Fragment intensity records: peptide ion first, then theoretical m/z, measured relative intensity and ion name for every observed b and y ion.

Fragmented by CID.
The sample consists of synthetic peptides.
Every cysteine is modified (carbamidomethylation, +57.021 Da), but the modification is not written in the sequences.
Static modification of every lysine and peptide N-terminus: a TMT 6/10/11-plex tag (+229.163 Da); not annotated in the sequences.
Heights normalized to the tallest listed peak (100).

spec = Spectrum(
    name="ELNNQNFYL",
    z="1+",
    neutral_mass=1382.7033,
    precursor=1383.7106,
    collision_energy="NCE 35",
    mz=np.array([472.2969, 586.3398, 700.3827, 828.4413, 942.4843, 1025.5051, 1089.5526, 1252.6160]),
    h=np.array([4, 7, 10, 20, 37, 1, 62, 100]),
    assignment=["b2", "b3", "b4", "b5", "b6", "y8", "b7", "b8"]
)

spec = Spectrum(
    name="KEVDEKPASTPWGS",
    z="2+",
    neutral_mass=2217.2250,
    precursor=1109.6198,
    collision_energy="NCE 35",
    mz=np.array([446.2034, 547.2511, 587.4281, 716.4707, 757.4633, 792.9819, 802.3730, 815.5391, 816.4094, 836.4979, 887.0217, 930.5660, 935.5481, 1028.5878, 1057.0985, 1059.6086, 1159.6309, 1288.6735, 1403.7004, 1416.8666, 1502.7688, 1584.9564, 1631.8114, 1671.9884, 1773.0361]),
    h=np.array([7, 1, 8, 11, 5, 21, 14, 7, 2, 19, 42, 100, 2, 29, 35, 20, 15, 39, 5, 28, 4, 3, 3, 2, 4]),
    assignment=["y4", "y5", "b1", "b2", "b7^2", "b8^2", "y8", "b3", "y13^2", "b9^2", "b10^2", "b4", "b11^2", "b12^2", "b13^2", "b5", "y9", "y10", "y11", "b6", "y12", "b8", "y13", "b9", "b10"]
)

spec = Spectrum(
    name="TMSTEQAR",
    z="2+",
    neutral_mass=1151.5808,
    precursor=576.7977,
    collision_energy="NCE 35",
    mz=np.array([175.1190, 246.1561, 331.2179, 346.1721, 374.2146, 411.6924, 462.2584, 503.2572, 549.2904, 604.3049, 650.3381, 691.3369, 779.3807, 822.3774, 907.4393, 978.4764]),
    h=np.array([18, 5, 24, 2, 68, 7, 32, 9, 32, 7, 29, 26, 100, 45, 55, 49]),
    assignment=["y1", "y2", "b1", "y6^2", "y3", "y7^2", "b2", "y4", "b3", "y5", "b4", "y6", "b5", "y7", "b6", "b7"]
)